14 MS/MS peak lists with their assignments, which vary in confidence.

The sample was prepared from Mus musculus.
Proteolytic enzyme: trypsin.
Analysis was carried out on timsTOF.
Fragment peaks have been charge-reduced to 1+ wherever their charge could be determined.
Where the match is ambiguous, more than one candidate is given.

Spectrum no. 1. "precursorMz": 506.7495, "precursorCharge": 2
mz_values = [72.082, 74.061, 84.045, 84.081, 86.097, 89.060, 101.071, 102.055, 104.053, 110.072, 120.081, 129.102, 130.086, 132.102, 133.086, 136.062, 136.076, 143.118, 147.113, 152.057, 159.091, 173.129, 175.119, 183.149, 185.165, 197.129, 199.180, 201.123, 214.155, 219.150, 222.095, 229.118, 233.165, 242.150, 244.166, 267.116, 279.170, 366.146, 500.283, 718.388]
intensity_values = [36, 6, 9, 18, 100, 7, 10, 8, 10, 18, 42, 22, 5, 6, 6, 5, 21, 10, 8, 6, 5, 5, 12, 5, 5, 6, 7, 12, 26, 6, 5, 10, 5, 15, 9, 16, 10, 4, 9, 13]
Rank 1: MYAFPLDR (0.95)
Annotated peaks:
mz,ion
86.097,Imm-L/I
104.053,Imm-M
120.081,Imm-F
136.076,Imm-Y
175.119,y1
201.123,int. LD-CO
229.118,int. LD
267.116,a2
366.146,b3
500.283,y4
718.388,y6

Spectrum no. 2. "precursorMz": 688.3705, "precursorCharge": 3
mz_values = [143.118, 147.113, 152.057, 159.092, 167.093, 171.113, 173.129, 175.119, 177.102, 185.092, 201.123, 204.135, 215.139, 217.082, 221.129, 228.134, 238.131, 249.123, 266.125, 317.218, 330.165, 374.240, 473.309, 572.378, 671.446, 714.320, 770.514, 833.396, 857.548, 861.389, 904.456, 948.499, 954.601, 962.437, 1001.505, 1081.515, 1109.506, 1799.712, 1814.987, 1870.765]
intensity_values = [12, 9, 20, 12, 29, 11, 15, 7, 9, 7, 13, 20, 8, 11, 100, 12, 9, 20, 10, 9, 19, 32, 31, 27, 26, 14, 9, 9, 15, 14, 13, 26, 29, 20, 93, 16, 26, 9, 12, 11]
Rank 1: TFYGLHQDFPSVVVVGLGK (0.99)
Annotated peaks:
mz,ion
143.118,int. GL-CO
147.113,y1
171.113,int. GL
185.092,int. PS
204.135,y2
221.129,a2
228.134,int. GLG
238.131,int. HQ-CO
249.123,b2
266.125,int. HQ
317.218,y3
374.240,y4
473.309,y5
572.378,y6
671.446,y7
770.514,y8
857.548,y9
954.601,y10
962.437,b8
1081.515,a9
1109.506,b9
1814.987,y17

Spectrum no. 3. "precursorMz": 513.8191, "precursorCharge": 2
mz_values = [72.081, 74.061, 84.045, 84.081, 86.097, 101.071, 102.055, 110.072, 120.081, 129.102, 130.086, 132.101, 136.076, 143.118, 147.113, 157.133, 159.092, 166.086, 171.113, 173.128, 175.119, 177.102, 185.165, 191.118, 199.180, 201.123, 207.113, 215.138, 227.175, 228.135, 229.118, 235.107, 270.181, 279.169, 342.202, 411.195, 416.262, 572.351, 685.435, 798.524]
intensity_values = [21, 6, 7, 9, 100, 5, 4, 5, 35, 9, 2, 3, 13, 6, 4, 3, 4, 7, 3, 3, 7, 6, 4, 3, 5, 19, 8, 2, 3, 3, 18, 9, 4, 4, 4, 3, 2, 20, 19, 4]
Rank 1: DLILGVLQR (0.99)
Annotated peaks:
mz,ion
72.081,Imm-V
84.045,Imm-Q-NH3
86.097,Imm-L/I
101.071,Imm-Q
143.118,int. LG-CO
171.113,int. LG
175.119,y1
199.180,int. LI-CO
201.123,a2
227.175,int. LI
229.118,b2
270.181,int. LGV
342.202,b3
416.262,y3
572.351,y5
685.435,y6
798.524,y7

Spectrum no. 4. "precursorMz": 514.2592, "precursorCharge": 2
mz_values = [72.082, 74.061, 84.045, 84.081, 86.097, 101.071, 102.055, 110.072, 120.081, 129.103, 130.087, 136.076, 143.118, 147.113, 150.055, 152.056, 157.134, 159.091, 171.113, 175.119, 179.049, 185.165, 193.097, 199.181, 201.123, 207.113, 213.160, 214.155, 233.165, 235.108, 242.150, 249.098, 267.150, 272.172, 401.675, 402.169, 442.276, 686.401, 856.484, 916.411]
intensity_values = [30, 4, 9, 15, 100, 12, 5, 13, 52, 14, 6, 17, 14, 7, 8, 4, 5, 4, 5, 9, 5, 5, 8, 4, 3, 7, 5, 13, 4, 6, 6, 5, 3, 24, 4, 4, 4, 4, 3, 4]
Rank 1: FSAEAVFEK (0.60); else none of these (0.40)
Annotated peaks:
mz,ion
72.082,Imm-V
84.045,Imm-E-H2O
84.081,Imm-K-NH3
102.055,Imm-E
120.081,Imm-F
129.103,y1-H2O
130.087,y1-NH3
147.113,y1
207.113,a2
235.108,b2

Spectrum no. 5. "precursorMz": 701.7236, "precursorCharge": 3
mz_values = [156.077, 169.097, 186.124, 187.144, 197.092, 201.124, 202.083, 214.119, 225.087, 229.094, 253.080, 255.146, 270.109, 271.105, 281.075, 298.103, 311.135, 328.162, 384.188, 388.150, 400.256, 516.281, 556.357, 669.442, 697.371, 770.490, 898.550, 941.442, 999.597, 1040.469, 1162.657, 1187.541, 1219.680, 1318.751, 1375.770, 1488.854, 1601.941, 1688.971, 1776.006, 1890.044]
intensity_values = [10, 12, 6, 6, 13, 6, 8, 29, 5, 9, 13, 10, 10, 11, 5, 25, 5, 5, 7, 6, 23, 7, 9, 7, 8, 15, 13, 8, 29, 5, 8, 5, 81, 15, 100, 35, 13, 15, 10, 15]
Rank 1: VNNSSLIGVGYTQTLRPGVK (0.99)
Annotated peaks:
mz,ion
186.124,a2
197.092,b2-NH3
201.124,int. SL
202.083,int. NS
214.119,b2
229.094,int. NN
311.135,b3-NH3
328.162,b3
400.256,y4
556.357,y5
669.442,y6
770.490,y7
898.550,y8
999.597,y9
1162.657,y10
1219.680,y11
1318.751,y12
1375.770,y13
1488.854,y14
1601.941,y15
1688.971,y16
1776.006,y17
1890.044,y18

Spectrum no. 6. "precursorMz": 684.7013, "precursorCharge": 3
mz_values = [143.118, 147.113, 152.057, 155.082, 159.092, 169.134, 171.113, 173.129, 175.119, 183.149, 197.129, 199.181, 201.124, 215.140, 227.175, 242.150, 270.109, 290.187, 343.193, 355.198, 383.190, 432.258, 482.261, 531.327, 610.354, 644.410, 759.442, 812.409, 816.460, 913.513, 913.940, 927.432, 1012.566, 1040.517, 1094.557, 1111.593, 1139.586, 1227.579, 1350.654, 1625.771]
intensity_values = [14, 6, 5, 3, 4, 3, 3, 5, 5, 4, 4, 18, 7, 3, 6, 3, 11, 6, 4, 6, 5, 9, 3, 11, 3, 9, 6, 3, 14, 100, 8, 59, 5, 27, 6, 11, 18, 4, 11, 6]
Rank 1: WRPVASDDIVPGDIVSIGR (0.99)
Annotated peaks:
mz,ion
143.118,int. VA-CO
155.082,int. PG
159.092,Imm-W
169.134,int. PV-CO
171.113,int. VA
173.129,int. SI-CO
175.119,y1
197.129,int. PV
201.124,int. SI
270.109,int. PGD
343.193,b2
355.198,int. PVAS
383.190,int. PGDI
432.258,y4
482.261,int. PGDIV
531.327,y5
610.354,b5
644.410,y6
759.442,y7
812.409,b7
816.460,y8
913.513,y9
927.432,b8
1040.517,b9
1111.593,a10
1139.586,b10

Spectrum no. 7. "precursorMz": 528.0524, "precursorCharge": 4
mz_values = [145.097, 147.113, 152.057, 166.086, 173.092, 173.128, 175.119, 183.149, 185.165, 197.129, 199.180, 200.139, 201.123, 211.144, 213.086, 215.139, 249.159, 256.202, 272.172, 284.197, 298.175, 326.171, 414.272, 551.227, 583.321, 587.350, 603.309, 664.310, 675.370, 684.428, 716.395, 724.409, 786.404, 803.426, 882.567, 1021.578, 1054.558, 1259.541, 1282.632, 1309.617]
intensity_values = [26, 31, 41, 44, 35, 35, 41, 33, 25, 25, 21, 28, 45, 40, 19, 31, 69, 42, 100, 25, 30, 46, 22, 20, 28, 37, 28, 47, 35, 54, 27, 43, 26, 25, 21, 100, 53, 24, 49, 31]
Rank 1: YILKPLVTC[Carbamidomethyl]PSLHAVIER (0.90)
Annotated peaks:
mz,ion
175.119,y1
249.159,a2
284.197,int. AVI
298.175,int. PSL
414.272,b7++
587.350,y5
724.409,y6
1021.578,y9

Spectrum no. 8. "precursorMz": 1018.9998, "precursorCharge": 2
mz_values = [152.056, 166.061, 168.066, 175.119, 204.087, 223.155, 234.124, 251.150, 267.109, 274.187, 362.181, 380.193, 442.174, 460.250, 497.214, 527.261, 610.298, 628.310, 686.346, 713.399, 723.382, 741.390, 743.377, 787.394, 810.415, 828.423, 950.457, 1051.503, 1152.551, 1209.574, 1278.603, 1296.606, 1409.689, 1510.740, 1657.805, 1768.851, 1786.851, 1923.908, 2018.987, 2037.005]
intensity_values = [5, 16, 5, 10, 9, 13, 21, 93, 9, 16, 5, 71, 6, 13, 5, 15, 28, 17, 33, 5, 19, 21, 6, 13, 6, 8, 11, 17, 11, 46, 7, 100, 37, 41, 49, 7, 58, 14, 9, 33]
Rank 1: LHEFTISGTTYTPEGEVR (0.99)
Annotated peaks:
mz,ion
175.119,y1
223.155,a2
251.150,b2
267.109,int. HE
274.187,y2
362.181,b3-H2O
380.193,b3
460.250,y4
527.261,b4
610.298,b5-H2O
628.310,b5
686.346,y6
713.399,a6
723.382,b6-H2O
741.390,b6
787.394,y7
810.415,b7-H2O
828.423,b7
950.457,y8
1051.503,y9
1152.551,y10
1209.574,y11
1278.603,y12-H2O
1296.606,y12
1409.689,y13
1510.740,y14
1657.805,y15
1768.851,y16-H2O
1786.851,y16
1923.908,y17

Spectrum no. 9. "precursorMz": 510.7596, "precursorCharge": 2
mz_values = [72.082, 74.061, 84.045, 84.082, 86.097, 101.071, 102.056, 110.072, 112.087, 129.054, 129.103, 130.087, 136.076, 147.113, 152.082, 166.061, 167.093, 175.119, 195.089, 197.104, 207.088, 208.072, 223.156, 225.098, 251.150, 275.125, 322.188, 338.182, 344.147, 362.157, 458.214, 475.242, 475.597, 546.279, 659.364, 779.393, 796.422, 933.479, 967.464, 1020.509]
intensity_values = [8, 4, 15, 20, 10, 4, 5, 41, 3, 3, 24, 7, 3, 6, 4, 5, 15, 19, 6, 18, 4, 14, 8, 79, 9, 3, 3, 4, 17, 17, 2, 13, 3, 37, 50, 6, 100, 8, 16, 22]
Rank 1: SHHLAHYR (0.99)
Annotated peaks:
mz,ion
86.097,Imm-L/I
110.072,Imm-H
112.087,Imm-R-NH3
136.076,Imm-Y
175.119,y1
197.104,a2
207.088,b2-H2O
223.156,int. HL-CO
225.098,b2
251.150,int. HL
275.125,int. HH
322.188,int. HLA
338.182,y2
344.147,b3-H2O
362.157,b3
458.214,y3-NH3
475.242,b4
546.279,b5
659.364,y5
779.393,y6-NH3
796.422,y6
933.479,y7
1020.509,precursor

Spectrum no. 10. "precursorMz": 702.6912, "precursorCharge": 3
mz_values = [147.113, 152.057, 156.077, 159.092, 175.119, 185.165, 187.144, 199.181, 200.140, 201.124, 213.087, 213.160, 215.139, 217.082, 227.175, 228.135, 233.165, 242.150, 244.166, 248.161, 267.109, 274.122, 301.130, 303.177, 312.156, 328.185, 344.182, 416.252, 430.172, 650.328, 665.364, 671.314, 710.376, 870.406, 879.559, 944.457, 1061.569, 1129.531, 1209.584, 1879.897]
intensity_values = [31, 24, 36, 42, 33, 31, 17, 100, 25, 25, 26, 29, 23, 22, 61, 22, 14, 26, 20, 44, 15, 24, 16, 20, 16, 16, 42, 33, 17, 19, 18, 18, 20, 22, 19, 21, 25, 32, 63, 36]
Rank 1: LLIQYHEPELC[Carbamidomethyl]SFLDTK (0.90)
Annotated peaks:
mz,ion
147.113,y1
199.181,a2
227.175,b2
248.161,y2
430.172,int. YHE
710.376,y6
870.406,y7
1209.584,y10
1879.897,y15

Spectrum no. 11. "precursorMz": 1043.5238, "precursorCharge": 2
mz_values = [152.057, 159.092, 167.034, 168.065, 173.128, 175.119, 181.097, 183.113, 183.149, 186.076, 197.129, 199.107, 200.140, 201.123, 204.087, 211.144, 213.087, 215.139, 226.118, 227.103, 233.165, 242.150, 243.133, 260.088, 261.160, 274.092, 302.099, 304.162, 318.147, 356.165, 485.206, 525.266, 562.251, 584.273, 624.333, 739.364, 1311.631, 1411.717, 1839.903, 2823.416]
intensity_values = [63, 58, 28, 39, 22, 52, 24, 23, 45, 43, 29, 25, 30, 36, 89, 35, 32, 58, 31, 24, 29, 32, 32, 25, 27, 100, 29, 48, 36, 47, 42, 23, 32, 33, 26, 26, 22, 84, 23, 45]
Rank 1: FLDGELPLDSFIDVYQSK (0.90)
Annotated peaks:
mz,ion
233.165,a2
261.160,b2
525.266,y4
562.251,b5
624.333,y5
739.364,y6
1411.717,y12

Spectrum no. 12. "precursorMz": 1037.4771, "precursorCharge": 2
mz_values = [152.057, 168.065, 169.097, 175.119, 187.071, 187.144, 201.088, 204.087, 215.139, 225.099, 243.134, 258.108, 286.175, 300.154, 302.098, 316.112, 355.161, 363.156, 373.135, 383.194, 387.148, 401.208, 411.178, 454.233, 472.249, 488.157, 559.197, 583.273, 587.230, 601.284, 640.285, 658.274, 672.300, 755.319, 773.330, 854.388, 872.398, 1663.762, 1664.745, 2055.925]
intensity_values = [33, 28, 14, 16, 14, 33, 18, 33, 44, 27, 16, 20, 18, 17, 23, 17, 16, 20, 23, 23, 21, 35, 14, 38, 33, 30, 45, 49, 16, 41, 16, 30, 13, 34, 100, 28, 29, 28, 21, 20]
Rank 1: HSWPESLAC[Carbamidomethyl]DELPVYDR (0.60); else none of these (0.40)
Annotated peaks:
mz,ion
175.119,y1
225.099,b2
411.178,b3
1663.762,y14

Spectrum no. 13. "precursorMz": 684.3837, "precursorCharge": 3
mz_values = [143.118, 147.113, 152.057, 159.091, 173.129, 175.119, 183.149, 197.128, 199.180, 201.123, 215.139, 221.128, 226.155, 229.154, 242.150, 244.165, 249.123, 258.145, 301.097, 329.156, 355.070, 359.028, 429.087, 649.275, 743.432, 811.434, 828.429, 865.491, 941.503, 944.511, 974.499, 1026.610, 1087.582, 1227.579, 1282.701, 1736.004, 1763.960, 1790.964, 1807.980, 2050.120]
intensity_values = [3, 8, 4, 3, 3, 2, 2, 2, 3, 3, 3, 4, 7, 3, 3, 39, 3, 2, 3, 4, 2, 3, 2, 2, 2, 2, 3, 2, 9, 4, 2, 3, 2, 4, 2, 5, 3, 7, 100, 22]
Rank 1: RGDVLAAWSGIRPLVTDPK (0.60); else none of these (0.40)
Annotated peaks:
mz,ion
147.113,y1
159.091,Imm-W
173.129,int. VT-CO
201.123,int. VT
226.155,y2-H2O
244.165,y2
258.145,int. SGI
329.156,b3
944.511,b18-NH3++
1282.701,b12
1790.964,b17-NH3
1807.980,b17

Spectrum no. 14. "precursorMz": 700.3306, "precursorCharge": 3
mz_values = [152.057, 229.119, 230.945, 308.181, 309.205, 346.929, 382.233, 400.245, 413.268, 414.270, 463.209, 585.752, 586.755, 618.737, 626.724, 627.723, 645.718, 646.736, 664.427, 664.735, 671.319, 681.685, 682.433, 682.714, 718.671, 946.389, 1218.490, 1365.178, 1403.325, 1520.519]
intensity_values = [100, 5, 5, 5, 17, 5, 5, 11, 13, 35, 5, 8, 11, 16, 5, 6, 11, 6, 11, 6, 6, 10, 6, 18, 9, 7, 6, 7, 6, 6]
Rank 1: EVEEEGMSIAHMSTPGPGIK (0.60); else none of these (0.40)
Annotated peaks:
mz,ion
229.119,b2
414.270,y4